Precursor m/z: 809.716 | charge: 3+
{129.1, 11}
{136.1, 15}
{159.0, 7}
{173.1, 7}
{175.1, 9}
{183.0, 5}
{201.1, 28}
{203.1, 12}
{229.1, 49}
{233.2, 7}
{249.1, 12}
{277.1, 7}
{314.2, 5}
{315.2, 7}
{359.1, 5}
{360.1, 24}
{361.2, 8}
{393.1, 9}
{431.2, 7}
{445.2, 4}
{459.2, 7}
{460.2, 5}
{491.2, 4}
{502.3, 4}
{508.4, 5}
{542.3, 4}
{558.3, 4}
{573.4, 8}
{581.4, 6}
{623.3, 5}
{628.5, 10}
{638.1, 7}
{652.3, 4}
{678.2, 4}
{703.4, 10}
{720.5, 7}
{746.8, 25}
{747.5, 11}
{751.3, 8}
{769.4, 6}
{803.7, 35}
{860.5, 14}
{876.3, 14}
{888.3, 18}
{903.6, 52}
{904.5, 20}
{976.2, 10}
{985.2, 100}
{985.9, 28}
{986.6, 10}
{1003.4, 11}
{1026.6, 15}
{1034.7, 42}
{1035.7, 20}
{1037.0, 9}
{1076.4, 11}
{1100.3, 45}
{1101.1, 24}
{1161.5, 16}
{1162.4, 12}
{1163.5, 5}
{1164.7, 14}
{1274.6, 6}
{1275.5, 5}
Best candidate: VEMVYSLLSMLGTHDKDDMSR (0.99)
Formula: C102H167N27O35S3
Calculated monoisotopic mass: 2426.1280 Da
Backbone bonds with an ion: 15 of 20
Neutral mass: 2426.126 Da
Order taken from the database: S6-L8, G12-T13, H14-D15, M19-S20
Assigned peaks: 175.1 [y(1) +R] | 393.1 [y(3) +MS] | 508.4 [y(4) +D] | 623.3 [y(5) +D] | 751.3 [y(6) +K] | 1003.4 [y(8) +HD] | 502.3 [y(8)^2+] | 1161.5 [y(10) +GT] | 581.4 [y(10)^2+] | 1274.6 [y(11) +L] | 638.1 [y(11)^2+] | 703.4 [y(12)^2+ +M] | 746.8 [y(13)^2+ +S] | 903.6 [y(16)^2+ +SLL] | 985.2 [y(17)^2+ +Y] | 1034.7 [y(18)^2+ +V] | 1100.3 [y(19)^2+ +M] | 1164.7 [y(20)^2+ +E] | 229.1 [b(2) +VE] | 360.1 [b(3) +M] | 459.2 [b(4) +V] | 491.2 [y(4)-NH3] | 976.2 [y(17)-H2O^2+] | 201.1 [a(2)] | 431.2 [a(4)] | 136.1 [Imm-Y] | 1162.4 [y(10) 13C] | 1275.5 [y(11) 13C]

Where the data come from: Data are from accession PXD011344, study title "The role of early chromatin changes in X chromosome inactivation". The biological source of the sample is Mus musculus. The sample: strain: TX1072 female embryonic stem cell line or derived clone; material: embryonic stem cell nuclear extract; extract: anti-FLAG immunoprecipitation, on-bead digest. Digestion of the proteins employed trypsin. For these measurements the instrument was Orbitrap Fusion and fragmentation was done by HCD. Fragment masses are of low resolution, good to about 0.5 m/z.